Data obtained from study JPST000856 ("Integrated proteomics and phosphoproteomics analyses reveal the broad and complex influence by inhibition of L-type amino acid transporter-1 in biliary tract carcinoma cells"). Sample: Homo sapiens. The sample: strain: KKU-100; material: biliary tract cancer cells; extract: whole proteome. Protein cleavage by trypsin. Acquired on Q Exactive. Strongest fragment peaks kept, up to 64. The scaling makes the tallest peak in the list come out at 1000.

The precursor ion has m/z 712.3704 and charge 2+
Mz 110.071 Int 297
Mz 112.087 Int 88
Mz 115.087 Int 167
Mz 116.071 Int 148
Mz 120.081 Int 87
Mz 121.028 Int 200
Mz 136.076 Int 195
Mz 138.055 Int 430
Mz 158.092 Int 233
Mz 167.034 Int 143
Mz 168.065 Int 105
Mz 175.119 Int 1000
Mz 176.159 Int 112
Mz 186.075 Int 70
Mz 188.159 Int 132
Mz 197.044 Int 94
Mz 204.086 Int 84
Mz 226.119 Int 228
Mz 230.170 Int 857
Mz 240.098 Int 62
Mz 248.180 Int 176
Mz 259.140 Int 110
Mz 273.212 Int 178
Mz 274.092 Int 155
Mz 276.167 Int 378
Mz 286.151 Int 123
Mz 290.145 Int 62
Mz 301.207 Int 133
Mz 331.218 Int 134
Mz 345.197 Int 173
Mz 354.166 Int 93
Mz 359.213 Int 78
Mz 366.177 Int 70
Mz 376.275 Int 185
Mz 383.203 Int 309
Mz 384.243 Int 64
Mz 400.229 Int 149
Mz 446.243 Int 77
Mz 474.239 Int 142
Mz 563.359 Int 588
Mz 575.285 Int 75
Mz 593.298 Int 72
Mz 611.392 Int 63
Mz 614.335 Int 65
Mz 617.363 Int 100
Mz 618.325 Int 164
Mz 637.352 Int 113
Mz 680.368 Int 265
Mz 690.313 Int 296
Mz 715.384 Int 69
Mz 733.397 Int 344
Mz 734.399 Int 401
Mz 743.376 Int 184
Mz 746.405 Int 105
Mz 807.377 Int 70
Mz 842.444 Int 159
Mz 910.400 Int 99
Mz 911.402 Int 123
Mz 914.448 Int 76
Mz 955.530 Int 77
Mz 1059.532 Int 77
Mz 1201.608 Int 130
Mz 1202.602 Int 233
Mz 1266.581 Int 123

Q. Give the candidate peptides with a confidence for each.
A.
1. (tmt)-AM(ox)ETEVLETR (prob. 98%)

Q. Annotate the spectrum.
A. y1 = 175.119, cleaved tag = 230.170, y2 = 276.167, precursor-CH4SO 2+ = 680.368, y1-NH3 = 158.092, b5-CH4SO = 743.376, a1 = 273.212, b6-CH4SO = 842.444, b1 = 301.207, y2-NH3 = 259.140, y6 = 746.405, y5 = 617.363, Imm-R-NH3 = 112.087, b7-CH4SO = 955.530, y9-CH4SO = 1059.532, b5 = 807.377, b4-CH4SO = 614.335, b2-CH4SO = 384.243

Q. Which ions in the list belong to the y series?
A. y1, y2, y5 and y6.